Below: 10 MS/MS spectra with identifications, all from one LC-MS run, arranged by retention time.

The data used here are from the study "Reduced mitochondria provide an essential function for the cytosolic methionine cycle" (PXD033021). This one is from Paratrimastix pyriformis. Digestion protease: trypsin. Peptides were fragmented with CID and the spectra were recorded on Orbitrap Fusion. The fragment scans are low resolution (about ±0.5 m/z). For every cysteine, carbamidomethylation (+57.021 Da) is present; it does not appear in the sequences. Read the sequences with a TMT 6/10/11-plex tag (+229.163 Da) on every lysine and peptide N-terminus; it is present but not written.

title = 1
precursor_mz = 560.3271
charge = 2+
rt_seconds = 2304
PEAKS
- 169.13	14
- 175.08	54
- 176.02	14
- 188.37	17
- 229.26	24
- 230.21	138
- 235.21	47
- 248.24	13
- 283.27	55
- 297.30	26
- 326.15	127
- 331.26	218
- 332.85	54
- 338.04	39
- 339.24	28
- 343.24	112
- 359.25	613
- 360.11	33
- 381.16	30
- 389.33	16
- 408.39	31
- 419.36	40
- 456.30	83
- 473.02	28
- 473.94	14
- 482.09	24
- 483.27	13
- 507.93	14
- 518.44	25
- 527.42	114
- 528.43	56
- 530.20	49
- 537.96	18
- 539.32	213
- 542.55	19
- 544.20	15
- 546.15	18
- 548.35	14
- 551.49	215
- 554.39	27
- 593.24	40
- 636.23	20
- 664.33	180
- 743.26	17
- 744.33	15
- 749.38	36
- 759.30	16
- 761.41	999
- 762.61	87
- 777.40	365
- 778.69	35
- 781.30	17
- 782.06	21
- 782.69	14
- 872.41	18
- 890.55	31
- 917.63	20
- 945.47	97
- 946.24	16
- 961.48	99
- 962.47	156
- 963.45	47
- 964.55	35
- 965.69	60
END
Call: EPHAIPAR
Confidence: near certain
Matched peaks: 175.08 [y1] | 326.15 [y3-NH3] | 331.26 [a1] | 343.24 [y3] | 359.25 [b1] | 360.11 [b1 13C] | 381.16 [y7²⁺] | 456.30 [y4 or b2] | 527.42 [y5] | 551.49 [precursor-H2O²⁺] | 593.24 [b3] | 664.33 [y6 or b4] | 749.38 [a5] | 761.41 [y7] | 762.61 [y7 13C] | 777.40 [b5] | 945.47 [b7]

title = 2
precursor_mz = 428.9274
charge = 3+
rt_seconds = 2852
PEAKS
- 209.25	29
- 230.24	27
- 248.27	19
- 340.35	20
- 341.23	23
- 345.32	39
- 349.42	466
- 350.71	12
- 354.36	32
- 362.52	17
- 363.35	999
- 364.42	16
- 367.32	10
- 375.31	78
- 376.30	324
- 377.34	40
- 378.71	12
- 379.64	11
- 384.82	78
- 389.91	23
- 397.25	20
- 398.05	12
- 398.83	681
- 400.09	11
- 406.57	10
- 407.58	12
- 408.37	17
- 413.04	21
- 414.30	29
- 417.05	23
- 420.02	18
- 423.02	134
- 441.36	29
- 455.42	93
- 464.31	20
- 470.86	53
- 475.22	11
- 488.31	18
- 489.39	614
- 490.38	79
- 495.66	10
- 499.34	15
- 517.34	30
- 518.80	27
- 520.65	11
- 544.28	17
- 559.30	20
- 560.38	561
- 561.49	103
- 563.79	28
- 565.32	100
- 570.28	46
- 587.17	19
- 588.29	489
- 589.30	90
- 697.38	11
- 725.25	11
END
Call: DATAHALK
Confidence: near certain
Matched peaks: 345.32 [b1] | 349.42 [y4²⁺] | 363.35 [b5²⁺] | 376.30 [y1] | 377.34 [y1 13C] | 384.82 [y5²⁺] | 398.83 [b6²⁺] | 423.02 [precursor-H2O³⁺] | 455.42 [b7²⁺] | 470.86 [y7²⁺] | 489.39 [y2] | 490.38 [y2 13C] | 517.34 [b3] | 560.38 [y3] | 561.49 [y3 13C] | 570.28 [b4-H2O] | 588.29 [b4] | 589.30 [b4 13C]

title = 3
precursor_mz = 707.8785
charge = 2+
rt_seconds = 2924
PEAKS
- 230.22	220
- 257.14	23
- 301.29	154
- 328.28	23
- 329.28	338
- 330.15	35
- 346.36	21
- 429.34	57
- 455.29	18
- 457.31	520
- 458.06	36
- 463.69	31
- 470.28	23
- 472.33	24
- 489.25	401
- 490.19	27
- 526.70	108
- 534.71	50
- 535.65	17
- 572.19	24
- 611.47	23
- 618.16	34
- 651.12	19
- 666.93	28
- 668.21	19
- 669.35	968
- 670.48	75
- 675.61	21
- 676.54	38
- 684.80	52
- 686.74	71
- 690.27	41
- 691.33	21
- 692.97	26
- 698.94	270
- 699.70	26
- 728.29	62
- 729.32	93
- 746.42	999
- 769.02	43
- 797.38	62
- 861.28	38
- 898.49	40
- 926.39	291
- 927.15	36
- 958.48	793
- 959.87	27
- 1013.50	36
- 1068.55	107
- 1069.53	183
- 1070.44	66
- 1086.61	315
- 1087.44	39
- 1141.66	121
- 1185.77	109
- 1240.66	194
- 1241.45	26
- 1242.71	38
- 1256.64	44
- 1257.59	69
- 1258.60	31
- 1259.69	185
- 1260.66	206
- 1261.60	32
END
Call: VQPDQESGAVR
Confidence: near certain
Matched peaks: 257.14 [y2-NH3] | 301.29 [a1] | 328.28 [y3-NH3] | 329.28 [b1] | 429.34 [a2] | 457.31 [b2] | 472.33 [y5-NH3] | 489.25 [y5] | 490.19 [y5 13C] | 669.35 [b4] | 670.48 [b4 13C] | 698.94 [precursor-H2O²⁺] | 729.32 [y7-NH3] | 746.42 [y7] | 797.38 [b5] | 898.49 [a6] | 926.39 [b6] | 958.48 [y9] | 1013.50 [b7] | 1068.55 [y10-H2O] | 1069.53 [y10-NH3] | 1086.61 [y10] | 1087.44 [y10 13C] | 1141.66 [b9] | 1240.66 [b10]

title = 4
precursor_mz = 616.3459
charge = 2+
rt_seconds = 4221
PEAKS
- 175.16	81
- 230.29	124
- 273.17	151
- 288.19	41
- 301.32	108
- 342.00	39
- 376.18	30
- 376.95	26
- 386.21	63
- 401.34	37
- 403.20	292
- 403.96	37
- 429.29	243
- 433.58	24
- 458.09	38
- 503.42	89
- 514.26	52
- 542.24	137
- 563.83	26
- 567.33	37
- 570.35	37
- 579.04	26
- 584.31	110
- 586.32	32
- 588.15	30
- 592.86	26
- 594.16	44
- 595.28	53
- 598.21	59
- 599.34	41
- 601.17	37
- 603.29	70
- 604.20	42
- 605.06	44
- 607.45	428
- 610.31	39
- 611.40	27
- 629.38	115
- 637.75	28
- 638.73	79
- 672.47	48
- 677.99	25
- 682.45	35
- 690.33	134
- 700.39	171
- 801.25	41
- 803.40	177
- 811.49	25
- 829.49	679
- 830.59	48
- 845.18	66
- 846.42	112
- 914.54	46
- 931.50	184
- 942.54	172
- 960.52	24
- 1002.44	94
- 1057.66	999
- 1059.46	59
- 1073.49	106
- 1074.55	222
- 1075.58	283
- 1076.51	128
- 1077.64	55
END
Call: AQLSAELDR
Confidence: near certain
Matched peaks: 175.16 [y1] | 273.17 [a1] | 301.32 [b1] | 386.21 [y3-NH3] | 401.34 [a2] | 403.20 [y3] | 429.29 [b2] | 542.24 [b3] | 586.32 [y5-NH3] | 603.29 [y5] | 607.45 [precursor-H2O²⁺] | 629.38 [b4] | 682.45 [b5-H2O] | 690.33 [y6] | 700.39 [b5] | 803.40 [y7] | 811.49 [b6-H2O] | 829.49 [b6] | 830.59 [b6 13C] | 931.50 [y8] | 942.54 [b7] | 1057.66 [b8]

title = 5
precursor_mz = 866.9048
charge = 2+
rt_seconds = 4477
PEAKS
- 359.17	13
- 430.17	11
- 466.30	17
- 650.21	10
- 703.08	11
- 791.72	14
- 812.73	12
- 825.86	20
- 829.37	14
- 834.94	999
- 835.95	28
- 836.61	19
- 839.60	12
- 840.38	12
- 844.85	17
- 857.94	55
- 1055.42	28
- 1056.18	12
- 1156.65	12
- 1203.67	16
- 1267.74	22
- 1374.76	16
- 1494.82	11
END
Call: EAM(+15.99)TPEYAEYQR
Confidence: very likely
Matched peaks: 466.30 [y3] | 857.94 [precursor-H2O²⁺] | 1055.42 [y8] | 1267.74 [b9]

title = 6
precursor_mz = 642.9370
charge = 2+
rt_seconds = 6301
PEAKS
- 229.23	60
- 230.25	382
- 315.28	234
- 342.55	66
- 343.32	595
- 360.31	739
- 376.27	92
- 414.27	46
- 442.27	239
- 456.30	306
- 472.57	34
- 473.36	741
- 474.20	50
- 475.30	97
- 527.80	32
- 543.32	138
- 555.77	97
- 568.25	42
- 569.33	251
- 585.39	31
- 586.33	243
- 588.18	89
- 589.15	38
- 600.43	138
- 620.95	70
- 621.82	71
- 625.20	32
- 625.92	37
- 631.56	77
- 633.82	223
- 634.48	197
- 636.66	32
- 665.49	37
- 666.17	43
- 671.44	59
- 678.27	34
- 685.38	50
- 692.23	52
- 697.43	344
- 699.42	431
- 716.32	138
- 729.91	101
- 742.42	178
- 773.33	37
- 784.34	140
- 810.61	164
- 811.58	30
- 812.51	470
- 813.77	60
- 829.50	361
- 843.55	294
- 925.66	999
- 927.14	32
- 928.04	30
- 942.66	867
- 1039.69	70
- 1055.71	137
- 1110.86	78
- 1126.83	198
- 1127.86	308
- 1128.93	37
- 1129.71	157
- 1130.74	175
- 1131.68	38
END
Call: LVTGVLPK
Confidence: near certain
Matched peaks: 315.28 [a1] | 343.32 [b1 or y4²⁺] | 376.27 [y1] | 414.27 [a2] | 442.27 [b2] | 456.30 [y2-NH3] | 473.36 [y2] | 474.20 [y2 13C] | 543.32 [b3] | 569.33 [y3-NH3] | 586.33 [y3] | 600.43 [b4] | 633.82 [precursor-H2O²⁺] | 671.44 [a5] | 685.38 [y4] | 699.42 [b5] | 742.42 [y5] | 812.51 [b6] | 843.55 [y6] | 942.66 [y7]

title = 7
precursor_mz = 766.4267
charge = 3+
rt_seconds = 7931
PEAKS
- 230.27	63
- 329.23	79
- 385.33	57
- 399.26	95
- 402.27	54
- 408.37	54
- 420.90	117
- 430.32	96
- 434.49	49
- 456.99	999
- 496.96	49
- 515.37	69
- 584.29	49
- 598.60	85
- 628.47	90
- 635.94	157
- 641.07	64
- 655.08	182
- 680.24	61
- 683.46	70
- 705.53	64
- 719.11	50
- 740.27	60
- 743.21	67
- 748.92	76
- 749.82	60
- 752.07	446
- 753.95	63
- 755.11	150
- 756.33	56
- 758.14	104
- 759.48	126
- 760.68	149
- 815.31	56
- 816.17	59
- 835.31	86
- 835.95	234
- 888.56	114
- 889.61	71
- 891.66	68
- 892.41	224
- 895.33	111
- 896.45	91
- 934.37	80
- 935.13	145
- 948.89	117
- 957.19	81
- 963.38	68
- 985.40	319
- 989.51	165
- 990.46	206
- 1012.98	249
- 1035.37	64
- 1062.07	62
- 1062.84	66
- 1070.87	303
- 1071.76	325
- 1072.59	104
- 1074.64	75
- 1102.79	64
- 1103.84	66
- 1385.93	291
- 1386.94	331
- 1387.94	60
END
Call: VTPNRDPWLTEMLLQVR
Confidence: near certain
Matched peaks: 329.23 [b1] | 385.33 [y3-NH3] | 399.26 [b5²⁺] | 402.27 [y3] | 430.32 [b2] | 456.99 [b6²⁺] | 515.37 [y4] | 598.60 [b8²⁺] | 628.47 [y5] | 635.94 [y10-H2O²⁺] | 655.08 [b9²⁺] | 705.53 [b10²⁺] | 759.48 [y6] | 760.68 [precursor-H2O³⁺] | 835.31 [b12²⁺] | 888.56 [y7] | 889.61 [y7 13C] | 892.41 [b13²⁺] | 948.89 [b14²⁺] | 985.40 [y16²⁺] | 989.51 [y8] | 1012.98 [b15²⁺] | 1062.07 [b16²⁺] | 1102.79 [y9] | 1385.93 [y11]

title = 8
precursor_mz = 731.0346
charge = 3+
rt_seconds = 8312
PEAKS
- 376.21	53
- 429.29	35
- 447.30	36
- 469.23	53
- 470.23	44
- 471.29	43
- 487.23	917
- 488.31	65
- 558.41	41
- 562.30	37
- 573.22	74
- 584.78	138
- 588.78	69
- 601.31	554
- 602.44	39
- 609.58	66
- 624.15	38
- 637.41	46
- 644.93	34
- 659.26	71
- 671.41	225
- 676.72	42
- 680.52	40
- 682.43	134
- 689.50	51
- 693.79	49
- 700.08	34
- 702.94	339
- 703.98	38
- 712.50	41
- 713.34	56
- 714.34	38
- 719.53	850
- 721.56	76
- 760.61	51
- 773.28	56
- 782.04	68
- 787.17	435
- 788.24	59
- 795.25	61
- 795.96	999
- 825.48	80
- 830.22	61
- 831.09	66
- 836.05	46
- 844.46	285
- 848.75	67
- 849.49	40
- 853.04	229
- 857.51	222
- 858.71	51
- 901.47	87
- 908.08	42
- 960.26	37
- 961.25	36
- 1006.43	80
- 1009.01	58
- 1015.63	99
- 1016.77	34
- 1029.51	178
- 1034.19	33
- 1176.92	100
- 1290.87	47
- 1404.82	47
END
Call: QLSLWGDFNNWNPNTR
Confidence: near certain
Matched peaks: 469.23 [y4-H2O] | 487.23 [y4] | 488.31 [y4 13C] | 558.41 [b3] | 588.78 [b8²⁺] | 601.31 [y5] | 602.44 [y5 13C] | 671.41 [b4] | 702.94 [b10²⁺] | 787.17 [b11-H2O²⁺] | 795.96 [b11²⁺] | 853.04 [b12²⁺] | 857.51 [b5] | 858.71 [b5 13C] | 901.47 [y7] | 1009.01 [b15²⁺] | 1015.63 [y8] | 1016.77 [y8 13C] | 1029.51 [b7] | 1404.82 [b10]

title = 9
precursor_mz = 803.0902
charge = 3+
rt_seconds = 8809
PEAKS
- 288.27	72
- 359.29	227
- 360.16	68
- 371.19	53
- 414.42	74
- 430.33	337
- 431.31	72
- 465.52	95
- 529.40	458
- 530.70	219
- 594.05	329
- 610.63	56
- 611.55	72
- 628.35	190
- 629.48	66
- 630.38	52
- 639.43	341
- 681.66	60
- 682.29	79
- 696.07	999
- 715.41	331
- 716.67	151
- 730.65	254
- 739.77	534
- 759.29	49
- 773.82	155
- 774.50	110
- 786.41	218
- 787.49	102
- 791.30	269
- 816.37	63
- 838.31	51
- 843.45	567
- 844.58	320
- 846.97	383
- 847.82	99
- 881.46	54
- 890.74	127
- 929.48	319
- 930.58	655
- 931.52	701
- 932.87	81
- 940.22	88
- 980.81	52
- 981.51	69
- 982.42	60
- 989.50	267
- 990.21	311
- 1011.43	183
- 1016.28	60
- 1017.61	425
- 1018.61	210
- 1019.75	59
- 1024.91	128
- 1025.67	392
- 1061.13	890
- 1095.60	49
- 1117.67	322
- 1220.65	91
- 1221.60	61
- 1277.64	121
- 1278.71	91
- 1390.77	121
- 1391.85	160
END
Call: LASEEGIMCGISSGASVVAALR
Confidence: near certain
Matched peaks: 288.27 [y2] | 359.29 [y3] | 360.16 [y3 13C] | 414.42 [b2] | 430.33 [y4] | 431.31 [y4 13C] | 529.40 [y5] | 628.35 [y6] | 629.48 [y6 13C] | 696.07 [b11²⁺] | 715.41 [y7] | 739.77 [y15²⁺ or b12²⁺] | 773.82 [b13-H2O²⁺] | 786.41 [y8] | 787.49 [y8 13C] | 816.37 [b6] | 843.45 [y9] | 844.58 [y9 13C] | 846.97 [b15²⁺] | 890.74 [b16²⁺] | 929.48 [b7] | 930.58 [y10] | 940.22 [b17²⁺] | 989.50 [b18²⁺] | 1016.28 [b19-H2O²⁺] | 1017.61 [y11] | 1018.61 [y11 13C] | 1024.91 [b19²⁺] | 1220.65 [b9] | 1221.60 [b9 13C] | 1277.64 [b10] | 1278.71 [b10 13C] | 1390.77 [b11]

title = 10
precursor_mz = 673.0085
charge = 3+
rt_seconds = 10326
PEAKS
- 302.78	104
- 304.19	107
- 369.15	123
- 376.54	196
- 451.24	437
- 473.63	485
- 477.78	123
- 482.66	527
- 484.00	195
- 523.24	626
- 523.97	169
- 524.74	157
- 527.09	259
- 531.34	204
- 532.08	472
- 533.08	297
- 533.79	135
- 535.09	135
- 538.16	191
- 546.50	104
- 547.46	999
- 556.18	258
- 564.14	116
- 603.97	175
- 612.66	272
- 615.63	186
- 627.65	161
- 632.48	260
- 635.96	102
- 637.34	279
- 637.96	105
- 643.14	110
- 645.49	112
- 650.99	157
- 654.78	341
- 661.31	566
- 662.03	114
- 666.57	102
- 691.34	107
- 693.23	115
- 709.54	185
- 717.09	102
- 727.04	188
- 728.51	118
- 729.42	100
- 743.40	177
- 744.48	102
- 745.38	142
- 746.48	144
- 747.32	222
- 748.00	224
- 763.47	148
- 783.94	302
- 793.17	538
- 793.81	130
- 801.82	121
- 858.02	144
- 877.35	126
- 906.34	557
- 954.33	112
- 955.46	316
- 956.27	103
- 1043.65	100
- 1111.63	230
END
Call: AM(+15.99)AIMNSFINDIFER
Confidence: very likely
Matched peaks: 304.19 [y2] | 451.24 [y3] | 482.66 [b7²⁺] | 547.46 [b8-H2O²⁺] | 564.14 [y4] | 632.48 [b4] | 693.23 [y11²⁺] | 745.38 [b5-H2O] | 763.47 [b5] | 783.94 [b12²⁺] | 793.17 [y6] | 877.35 [b6] | 906.34 [y7] | 1111.63 [b8]